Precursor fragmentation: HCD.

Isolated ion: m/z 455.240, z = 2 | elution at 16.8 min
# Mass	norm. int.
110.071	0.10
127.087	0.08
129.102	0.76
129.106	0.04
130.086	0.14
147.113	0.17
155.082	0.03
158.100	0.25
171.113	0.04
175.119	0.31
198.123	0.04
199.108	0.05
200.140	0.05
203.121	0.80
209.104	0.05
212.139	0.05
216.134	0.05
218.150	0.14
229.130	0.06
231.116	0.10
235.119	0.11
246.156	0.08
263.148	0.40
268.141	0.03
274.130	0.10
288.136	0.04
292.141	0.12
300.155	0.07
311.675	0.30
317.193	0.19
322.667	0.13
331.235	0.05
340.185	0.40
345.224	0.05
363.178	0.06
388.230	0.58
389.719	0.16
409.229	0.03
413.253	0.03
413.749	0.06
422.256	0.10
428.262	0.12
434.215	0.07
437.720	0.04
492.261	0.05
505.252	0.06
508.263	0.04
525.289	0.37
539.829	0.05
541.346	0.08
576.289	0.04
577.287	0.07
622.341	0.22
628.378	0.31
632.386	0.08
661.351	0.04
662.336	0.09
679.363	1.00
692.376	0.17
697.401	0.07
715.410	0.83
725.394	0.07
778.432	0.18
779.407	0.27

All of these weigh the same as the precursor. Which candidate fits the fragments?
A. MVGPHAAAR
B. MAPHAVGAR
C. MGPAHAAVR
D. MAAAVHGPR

Select A (MVGPHAAAR).

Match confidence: very high, 99%
Peak identities: imm(H) = 110.071, GP-CO internal = 127.087, GP internal = 155.082, y1 = 175.119, a2 = 203.121, HA internal = 209.104, y2-NH3 = 229.130, b2 = 231.116, PH internal = 235.119, y2 = 246.156, y5++ = 263.148, b3 = 288.136, GPH internal = 292.141, y6++ = 311.675, y3 = 317.193, y7++ = 340.185, GPHA internal = 363.178, y4 = 388.230, y8++ = 389.719, y5-NH3 = 508.263, y5 = 525.289, y6 = 622.341, y7-NH3 = 662.336, y7 = 679.363, y8 = 778.432